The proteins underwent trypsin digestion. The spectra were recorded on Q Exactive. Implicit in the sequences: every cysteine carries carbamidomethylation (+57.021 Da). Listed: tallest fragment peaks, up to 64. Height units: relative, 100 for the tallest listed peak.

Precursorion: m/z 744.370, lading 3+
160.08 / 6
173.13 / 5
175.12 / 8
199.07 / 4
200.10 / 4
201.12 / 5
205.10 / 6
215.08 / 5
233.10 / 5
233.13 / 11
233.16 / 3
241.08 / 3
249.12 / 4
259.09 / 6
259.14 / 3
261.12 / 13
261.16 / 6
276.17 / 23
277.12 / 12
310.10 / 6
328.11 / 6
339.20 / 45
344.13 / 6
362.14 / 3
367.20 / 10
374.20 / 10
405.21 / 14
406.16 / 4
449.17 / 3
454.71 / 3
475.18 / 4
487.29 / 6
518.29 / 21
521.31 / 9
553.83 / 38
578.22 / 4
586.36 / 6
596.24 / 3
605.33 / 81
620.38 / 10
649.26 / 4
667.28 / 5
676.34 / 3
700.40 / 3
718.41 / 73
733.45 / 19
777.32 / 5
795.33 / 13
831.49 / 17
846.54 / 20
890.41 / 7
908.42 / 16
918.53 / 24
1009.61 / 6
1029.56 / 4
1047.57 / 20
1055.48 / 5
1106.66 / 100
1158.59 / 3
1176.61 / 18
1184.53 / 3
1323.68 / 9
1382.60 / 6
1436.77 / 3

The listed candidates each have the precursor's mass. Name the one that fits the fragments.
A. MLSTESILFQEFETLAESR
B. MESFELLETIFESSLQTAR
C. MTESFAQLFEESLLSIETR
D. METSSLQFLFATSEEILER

MTESFAQLFEESLLSIETR, candidate C. Count of matched b and y ions: 2 for A, 1 for B, 21 for C and 6 for D.

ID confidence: confident
Fragment matches:
173.13: internal SL-CO
175.12: y1+
200.10: internal AQ
201.12: internal SL
205.10: a2+
215.08: b2-H2O+
233.10: b2+
233.16: internal LF-CO
241.08: internal EE-H2O
249.12: internal FE-CO
259.09: internal EE
259.14: y2-NH3+
261.16: internal LF
276.17: y2+
277.12: internal FE
344.13: b3-H2O+
362.14: b3+
405.21: y3+
406.16: internal FEE
449.17: b4+
518.29: y4+
578.22: b5-H2O+
596.24: b5+
605.33: y5+
649.26: b6-H2O+
667.28: b6+
700.40: y6-H2O+
718.41: y6+
777.32: b7-H2O+
795.33: b7+
831.49: y7+
890.41: b8-H2O+
908.42: b8+
918.53: y8+
1029.56: y9-H2O+
1047.57: y9+
1055.48: b9+
1158.59: y10-H2O+
1176.61: y10+
1184.53: b10+
1323.68: y11+
1382.60: b12-H2O+
1436.77: y12+